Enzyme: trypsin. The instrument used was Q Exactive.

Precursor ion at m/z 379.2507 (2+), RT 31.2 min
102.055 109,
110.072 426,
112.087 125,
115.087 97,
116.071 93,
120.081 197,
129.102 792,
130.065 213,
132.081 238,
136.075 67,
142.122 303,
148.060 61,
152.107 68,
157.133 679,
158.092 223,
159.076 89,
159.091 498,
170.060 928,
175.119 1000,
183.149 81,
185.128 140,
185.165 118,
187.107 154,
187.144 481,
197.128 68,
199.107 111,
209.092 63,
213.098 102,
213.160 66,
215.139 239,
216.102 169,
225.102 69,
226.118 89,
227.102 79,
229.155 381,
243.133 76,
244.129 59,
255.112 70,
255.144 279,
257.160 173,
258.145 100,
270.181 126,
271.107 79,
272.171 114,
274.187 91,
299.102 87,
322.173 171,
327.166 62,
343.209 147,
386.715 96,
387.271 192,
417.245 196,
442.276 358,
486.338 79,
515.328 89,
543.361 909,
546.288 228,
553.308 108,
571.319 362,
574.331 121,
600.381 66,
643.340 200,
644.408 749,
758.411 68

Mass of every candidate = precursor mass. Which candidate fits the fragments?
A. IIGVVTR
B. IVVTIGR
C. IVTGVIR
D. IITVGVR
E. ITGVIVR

Candidate E. Matched fragment ions of the b and y series: 2 for A, 3 for B, 4 for C, 3 for D and 7 for E.

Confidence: 0.99
Peak labels: 175.119 is y(1) | 543.361 is y(5) | 644.408 is y(6) | 187.144 is a(2) | 215.139 is b(2) | 158.092 is y(1)-NH3 | 387.271 is y(3) | 257.160 is y(2)-NH3 | 270.181 is GVI internal | 112.087 is immonium R-NH3 | 258.145 is TGV internal | 274.187 is y(2) | 486.338 is y(4) | 197.128 is b(2)-H2O